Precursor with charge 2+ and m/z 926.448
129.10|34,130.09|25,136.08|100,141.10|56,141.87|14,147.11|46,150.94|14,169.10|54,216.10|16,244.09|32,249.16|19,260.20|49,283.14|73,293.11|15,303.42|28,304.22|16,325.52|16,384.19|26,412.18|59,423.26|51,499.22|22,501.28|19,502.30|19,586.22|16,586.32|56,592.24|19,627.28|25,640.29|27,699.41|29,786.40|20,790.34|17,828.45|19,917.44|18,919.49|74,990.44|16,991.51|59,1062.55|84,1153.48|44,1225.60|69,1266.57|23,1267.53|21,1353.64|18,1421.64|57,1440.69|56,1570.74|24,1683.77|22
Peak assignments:
| m/z | ion |
|---|---|
| 129.10 | y1-H2O |
| 130.09 | y1-NH3 |
| 136.08 | immonium Y |
| 141.10 | a2 |
| 147.11 | y1 |
| 169.10 | b2 |
| 216.10 | SQ internal |
| 244.09 | NE internal |
| 260.20 | y2 |
| 283.14 | b3 |
| 293.11 | YE internal |
| 384.19 | a4 |
| 412.18 | b4 |
| 423.26 | y3 |
| 499.22 | b5 |
| 586.32 | y4 |
| 627.28 | b6 |
| 699.41 | y5 |
| 790.34 | b7 |
| 828.45 | y6 |
| 917.44 | precursor-H2O^2+ |
| 991.51 | y7 |
| 1062.55 | y8 |
| 1153.48 | b10 |
| 1225.60 | y9 |
| 1266.57 | b11 |
| 1440.69 | y11 |
| 1683.77 | y13 |
Candidates, best first:
  PANESQYAYELYYIK	99%
Modifications: none
Molecular formula: C87H122N18O27
Bonds covered: 13 of 14
Species: Bacillus atrophaeus
Peptide ends: one end was not made by the enzyme
Order not fixed by the main ion series: P1-A2

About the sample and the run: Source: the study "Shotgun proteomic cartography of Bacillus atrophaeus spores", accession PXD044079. Source organism: Bacillus atrophaeus ATCC 9372. Sample conditions: strain: ATCC 9372; material: spores; extract: SDS-PAGE single band, trypsin digest. Peptides were generated by digestion with trypsin. Note that the instrument was Q Exactive HF.